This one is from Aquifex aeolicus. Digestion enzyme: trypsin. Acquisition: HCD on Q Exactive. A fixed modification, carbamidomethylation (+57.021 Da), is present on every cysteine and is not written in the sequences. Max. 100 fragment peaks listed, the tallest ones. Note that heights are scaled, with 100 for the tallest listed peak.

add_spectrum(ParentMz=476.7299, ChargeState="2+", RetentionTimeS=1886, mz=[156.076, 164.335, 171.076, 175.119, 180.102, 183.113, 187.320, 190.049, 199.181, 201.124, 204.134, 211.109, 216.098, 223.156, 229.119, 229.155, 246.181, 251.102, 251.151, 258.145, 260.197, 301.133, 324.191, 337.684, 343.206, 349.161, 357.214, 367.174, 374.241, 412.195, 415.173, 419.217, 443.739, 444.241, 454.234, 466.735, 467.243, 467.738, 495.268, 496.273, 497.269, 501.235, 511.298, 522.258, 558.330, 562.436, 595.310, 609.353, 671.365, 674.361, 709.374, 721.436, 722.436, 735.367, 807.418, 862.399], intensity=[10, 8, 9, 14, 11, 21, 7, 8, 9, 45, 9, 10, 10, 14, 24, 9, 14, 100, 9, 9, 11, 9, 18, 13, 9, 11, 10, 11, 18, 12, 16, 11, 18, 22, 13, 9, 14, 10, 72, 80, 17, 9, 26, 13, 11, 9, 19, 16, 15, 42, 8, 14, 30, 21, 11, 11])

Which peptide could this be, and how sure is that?
DYYHNLK
Estimated confidence: 98%

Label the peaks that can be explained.
251.10 a2
674.36 y5
511.30 y4
374.24 y3
415.17 YHN internal
337.68 y5^2+
419.22 y6^2+
260.20 y2
357.21 y3-NH3

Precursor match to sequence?
Theoretical m/z 476.7298; mass error +0.2 ppm.

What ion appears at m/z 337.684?
The peak at m/z 337.684 is y5^2+: the last 5 residues (YHNLK), charge 2+.

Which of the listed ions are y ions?
y2, y3, y4, y5 and y6.